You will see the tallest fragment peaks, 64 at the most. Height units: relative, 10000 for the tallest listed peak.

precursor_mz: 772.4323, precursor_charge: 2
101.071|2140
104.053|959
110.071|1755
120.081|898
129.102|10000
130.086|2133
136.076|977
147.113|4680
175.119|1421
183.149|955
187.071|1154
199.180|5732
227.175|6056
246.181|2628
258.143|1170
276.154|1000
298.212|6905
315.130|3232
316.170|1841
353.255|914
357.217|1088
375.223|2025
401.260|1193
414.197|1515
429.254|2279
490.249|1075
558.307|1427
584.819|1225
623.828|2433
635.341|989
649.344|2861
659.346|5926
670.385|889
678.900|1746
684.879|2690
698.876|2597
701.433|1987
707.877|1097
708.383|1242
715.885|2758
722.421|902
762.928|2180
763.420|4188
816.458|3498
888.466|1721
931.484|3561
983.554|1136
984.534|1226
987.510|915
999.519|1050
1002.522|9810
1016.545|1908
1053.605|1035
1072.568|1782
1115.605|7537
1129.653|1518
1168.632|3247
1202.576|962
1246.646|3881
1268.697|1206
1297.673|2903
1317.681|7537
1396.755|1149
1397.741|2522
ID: LLAMLADDRLGVEK (prob. 99%)
Formula: C67H118N18O21S | Calculated monoisotopic mass: 1542.8440 Da | Error: +3.9 ppm | Matched intensity: 65% | Bond coverage: 11 of 13 | Protein match: Arginine--tRNA ligase (argS, B2UPU8) | Location: 98-111 | Species: Akkermansia muciniphila | Measured neutral mass: 1542.850 Da | Stretches of unproven order: R9-G11
Annotated peaks:
101.071|2140 <n/a>
104.053|959 <immonium M>
110.071|1755 <n/a>
120.081|898 <n/a>
129.102|10000 <y(1)-H2O>
130.086|2133 <y(1)-NH3>
136.076|977 <n/a>
147.113|4680 <y(1)>
175.119|1421 <n/a>
183.149|955 <n/a>
187.071|1154 <AD internal>
199.180|5732 <a(2)>
227.175|6056 <b(2)>
246.181|2628 <n/a>
258.143|1170 <y(2)-H2O>
276.154|1000 <y(2)>
298.212|6905 <b(3)>
315.130|3232 <n/a>
316.170|1841 <LAM internal>
353.255|914 <n/a>
357.217|1088 <y(3)-H2O>
375.223|2025 <y(3)>
401.260|1193 <a(4)>
414.197|1515 <n/a>
429.254|2279 <b(4)>
490.249|1075 <n/a>
558.307|1427 <y(10) 2+>
584.819|1225 <n/a>
623.828|2433 <y(11) 2+>
635.341|989 <n/a>
649.344|2861 <n/a>
659.346|5926 <y(12) 2+>
670.385|889 <n/a>
678.900|1746 <n/a>
684.879|2690 <n/a>
698.876|2597 <n/a>
701.433|1987 <y(6)>
707.877|1097 <n/a>
708.383|1242 <n/a>
715.885|2758 <y(13) 2+>
722.421|902 <n/a>
762.928|2180 <n/a>
763.420|4188 <prec-H2O 2+>
816.458|3498 <y(7)>
888.466|1721 <n/a>
931.484|3561 <y(8)>
983.554|1136 <n/a>
984.534|1226 <n/a>
987.510|915 <n/a>
999.519|1050 <n/a>
1002.522|9810 <y(9)>
1016.545|1908 <n/a>
1053.605|1035 <n/a>
1072.568|1782 <n/a>
1115.605|7537 <y(10)>
1129.653|1518 <n/a>
1168.632|3247 <n/a>
1202.576|962 <n/a>
1246.646|3881 <y(11)>
1268.697|1206 <b(12)>
1297.673|2903 <n/a>
1317.681|7537 <y(12)>
1396.755|1149 <n/a>
1397.741|2522 <b(13)>

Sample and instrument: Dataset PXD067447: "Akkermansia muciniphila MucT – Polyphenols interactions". Origin (species): Akkermansia muciniphila ATCC BAA-835. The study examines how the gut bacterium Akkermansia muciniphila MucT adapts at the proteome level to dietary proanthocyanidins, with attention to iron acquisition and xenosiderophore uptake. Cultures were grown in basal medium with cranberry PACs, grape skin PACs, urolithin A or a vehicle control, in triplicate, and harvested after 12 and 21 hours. Conditions of this sample: strain: MucT (ATCC BAA-835); material: cells; medium: basal medium; treatment: vehicle control; time: 21 h. The peptides result from digestion with trypsin. Instrument and fragmentation method: Orbitrap Exploris 480, HCD.